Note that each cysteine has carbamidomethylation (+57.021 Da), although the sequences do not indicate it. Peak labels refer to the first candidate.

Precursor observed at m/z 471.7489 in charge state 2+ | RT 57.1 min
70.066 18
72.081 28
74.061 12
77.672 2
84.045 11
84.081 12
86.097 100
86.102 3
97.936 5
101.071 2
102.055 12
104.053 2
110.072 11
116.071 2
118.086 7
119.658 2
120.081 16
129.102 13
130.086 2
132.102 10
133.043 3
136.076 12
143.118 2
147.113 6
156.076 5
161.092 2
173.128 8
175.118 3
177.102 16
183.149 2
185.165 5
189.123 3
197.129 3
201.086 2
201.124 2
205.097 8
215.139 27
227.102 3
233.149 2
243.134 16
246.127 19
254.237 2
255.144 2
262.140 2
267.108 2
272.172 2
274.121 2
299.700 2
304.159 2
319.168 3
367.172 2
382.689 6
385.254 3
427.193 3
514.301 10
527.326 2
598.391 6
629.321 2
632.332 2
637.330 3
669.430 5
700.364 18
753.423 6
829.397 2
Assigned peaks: 70.07 -> imm(P) | 84.05 -> imm(E-18) | 86.10 -> imm(L/I) | 102.06 -> imm(E) | 175.12 -> y1 | 215.14 -> a2 | 243.13 -> b2 | 255.14 -> y2-17 | 272.17 -> y2 | 385.25 -> y3 | 514.30 -> y4 | 629.32 -> y5 | 700.36 -> y6 | 829.40 -> y7
Sequence: LEADELPR
Confidence: confident, 98%
Modified residues: none
Share of listed intensity explained: 44%
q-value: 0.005
Protein match: Sorting nexin-2 (NEMVEDRAFT_v1g134716, A7SW17)
Species: Nematostella vectensis
Measured neutral mass: 941.483 Da
Order taken from the database: none

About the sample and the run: The sample analysed here came from Nematostella vectensis. Proteolytic enzyme: trypsin. Note that the data were acquired on Q Exactive with HCD fragmentation.